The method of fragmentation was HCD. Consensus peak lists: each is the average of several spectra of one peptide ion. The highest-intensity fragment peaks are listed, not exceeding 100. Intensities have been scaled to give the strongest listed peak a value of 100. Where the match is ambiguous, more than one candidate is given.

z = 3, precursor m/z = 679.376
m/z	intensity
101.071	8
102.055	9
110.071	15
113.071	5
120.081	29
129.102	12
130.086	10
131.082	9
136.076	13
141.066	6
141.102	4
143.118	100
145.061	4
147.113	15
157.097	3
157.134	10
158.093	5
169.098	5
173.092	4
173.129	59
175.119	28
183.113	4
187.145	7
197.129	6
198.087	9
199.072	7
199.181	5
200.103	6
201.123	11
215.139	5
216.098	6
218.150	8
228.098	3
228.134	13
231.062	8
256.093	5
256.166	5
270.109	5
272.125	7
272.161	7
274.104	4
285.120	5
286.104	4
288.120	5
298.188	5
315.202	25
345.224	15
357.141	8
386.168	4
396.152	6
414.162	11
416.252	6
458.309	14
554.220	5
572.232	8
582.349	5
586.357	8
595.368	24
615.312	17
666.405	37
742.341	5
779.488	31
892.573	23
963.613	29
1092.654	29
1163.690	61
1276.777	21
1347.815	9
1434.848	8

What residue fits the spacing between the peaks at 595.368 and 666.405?
The step is 71.037; alanine (A) has residue mass 71.037 and matches it.

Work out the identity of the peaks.
y1: 175.119
y3: 345.224
y4: 458.309
y5: 595.368
y5^2+: 298.188
y6: 666.405
y7: 779.488
y8: 892.573
y9: 963.613
y10: 1092.654
y11: 1163.690
y11^2+: 582.349
y12: 1276.777
y13: 1347.815
y14: 1434.848
b3: 228.134
y1-17: 158.093
b9-18: 742.341
a2: 143.118
internal VG-28: 129.102
internal GS: 145.061
internal VG: 157.097
internal GTG-18: 198.087
internal GTG: 216.098
internal GSE-18: 256.093
internal AIA: 256.166
internal ESA-18: 270.109
internal AEA: 272.125
internal SAI: 272.161
internal GSE: 274.104
internal ESA: 288.120
Imm-E: 102.055
Imm-H: 110.071

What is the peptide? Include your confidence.
AVGTGSESAIAEALLAHLGLR (0.99)

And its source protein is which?
Fructose-1-phosphate phosphatase YqaB (yqaB, P77475), residues 106 to 126.

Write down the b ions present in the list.
b3.

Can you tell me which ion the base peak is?
Ion a2 is the peak at m/z 143.118: the first 2 residues (AV), charge 1+, minus CO.

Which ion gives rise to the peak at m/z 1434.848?
The signal at m/z 1434.848 corresponds to y14, namely the last 14 residues (SAIAEALLAHLGLR), charge 1+.